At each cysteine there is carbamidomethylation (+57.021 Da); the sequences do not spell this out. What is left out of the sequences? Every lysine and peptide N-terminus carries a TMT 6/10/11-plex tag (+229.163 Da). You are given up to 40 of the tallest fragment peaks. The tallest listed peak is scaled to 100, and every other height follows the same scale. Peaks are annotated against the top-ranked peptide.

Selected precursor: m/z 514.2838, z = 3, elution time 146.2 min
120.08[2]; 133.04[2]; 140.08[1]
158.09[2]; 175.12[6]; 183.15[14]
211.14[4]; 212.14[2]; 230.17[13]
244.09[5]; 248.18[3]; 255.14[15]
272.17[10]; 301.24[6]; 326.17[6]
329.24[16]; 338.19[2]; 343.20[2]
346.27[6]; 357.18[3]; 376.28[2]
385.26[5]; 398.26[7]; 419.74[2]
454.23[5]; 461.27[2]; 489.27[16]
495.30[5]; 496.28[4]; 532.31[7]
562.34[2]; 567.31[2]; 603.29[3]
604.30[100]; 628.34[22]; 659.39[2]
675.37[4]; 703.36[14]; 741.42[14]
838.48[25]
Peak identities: immonium C(cam) (133.04), y1-NH3 (158.09), y1 (175.12), int PL-CO (183.15), int PL (211.14), intact tag (230.17), int DQ (244.09), y2-NH3 (255.14), y2 (272.17), a1 (301.24), int PLD (326.17), b1 (329.24), int LDQ (357.18), y3 (385.26), y7++ (419.74), int PLDQ (454.23), a2 (461.27), b2 (489.27), y4-H2O (495.30), y4-NH3 (496.28), int PLDQL (567.31), b3 (604.30), y5 (628.34), a4 (675.37), b4 (703.36), y6 (741.42), y7 (838.48)
Likeliest peptide: VCDVPLDQLPR (99%)
Calculated monoisotopic mass: 1539.8282 Da | From protein: Bisphosphoglycerate mutase (BPGM, P07738) | Residues: 144-154 | Organism: Homo sapiens

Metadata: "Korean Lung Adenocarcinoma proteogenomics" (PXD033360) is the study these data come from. The sample was sourced from Homo sapiens. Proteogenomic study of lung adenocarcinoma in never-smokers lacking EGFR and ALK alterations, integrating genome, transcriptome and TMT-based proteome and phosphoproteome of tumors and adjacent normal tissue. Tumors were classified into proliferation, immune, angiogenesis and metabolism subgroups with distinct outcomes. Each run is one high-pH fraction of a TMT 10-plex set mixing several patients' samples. Sample conditions: material: lung tissue; clinical group: never-smoker lung adenocarcinoma without EGFR or ALK alteration; extract: tryptic peptides, high-pH reversed-phase fraction, global proteome; fraction: 8. Proteolytic enzyme: trypsin. The fragmentation method was HCD, and the measurements were made on Q Exactive.